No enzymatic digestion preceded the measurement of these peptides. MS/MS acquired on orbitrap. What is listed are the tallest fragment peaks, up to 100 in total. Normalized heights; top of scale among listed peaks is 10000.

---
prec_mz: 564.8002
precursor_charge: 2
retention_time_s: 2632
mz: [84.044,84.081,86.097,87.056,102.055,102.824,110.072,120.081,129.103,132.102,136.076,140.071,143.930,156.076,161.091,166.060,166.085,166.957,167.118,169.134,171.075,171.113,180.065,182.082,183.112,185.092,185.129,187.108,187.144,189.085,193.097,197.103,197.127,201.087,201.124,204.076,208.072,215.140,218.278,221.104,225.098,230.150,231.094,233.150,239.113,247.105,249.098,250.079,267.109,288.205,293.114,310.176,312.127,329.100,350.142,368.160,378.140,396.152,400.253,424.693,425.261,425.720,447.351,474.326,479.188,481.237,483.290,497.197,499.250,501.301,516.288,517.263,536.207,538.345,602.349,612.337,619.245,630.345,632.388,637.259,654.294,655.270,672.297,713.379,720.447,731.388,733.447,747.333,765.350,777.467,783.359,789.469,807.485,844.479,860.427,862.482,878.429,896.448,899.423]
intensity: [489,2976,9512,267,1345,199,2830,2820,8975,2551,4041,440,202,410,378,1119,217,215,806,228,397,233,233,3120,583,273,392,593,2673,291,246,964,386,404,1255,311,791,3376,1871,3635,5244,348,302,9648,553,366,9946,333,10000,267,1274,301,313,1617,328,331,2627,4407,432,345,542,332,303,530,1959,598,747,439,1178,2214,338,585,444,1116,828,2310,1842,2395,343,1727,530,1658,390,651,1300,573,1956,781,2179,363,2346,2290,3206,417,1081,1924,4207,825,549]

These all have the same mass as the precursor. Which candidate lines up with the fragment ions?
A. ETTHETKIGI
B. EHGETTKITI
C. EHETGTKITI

Option: C; peptide: EHETGTKITI. b and y ions matched to peaks: 3 for A, 9 for B and 12 for C.

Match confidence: very high, 99%
Peaks accounted for: 84.044 [imm(E-H2O)], 84.081 [imm(K-NH3)], 86.097 [imm(L/I)], 102.055 [a1], 110.072 [imm(H)], 132.102 [y1], 215.140 [y2-H2O], 230.150 [internal-TK], 233.150 [y2], 239.113 [a2], 249.098 [b2-H2O], 267.109 [b2], 368.160 [a3], 378.140 [b3-H2O], 396.152 [b3], 400.253 [internal-GTKI], 474.326 [y4], 479.188 [b4-H2O], 497.197 [b4], 499.250 [b9^2+], 536.207 [b5-H2O], 637.259 [b6-H2O], 655.270 [b6], 733.447 [y7], 765.350 [b7-H2O], 783.359 [b7], 844.479 [y8-H2O], 862.482 [y8], 878.429 [b8-H2O], 896.448 [b8]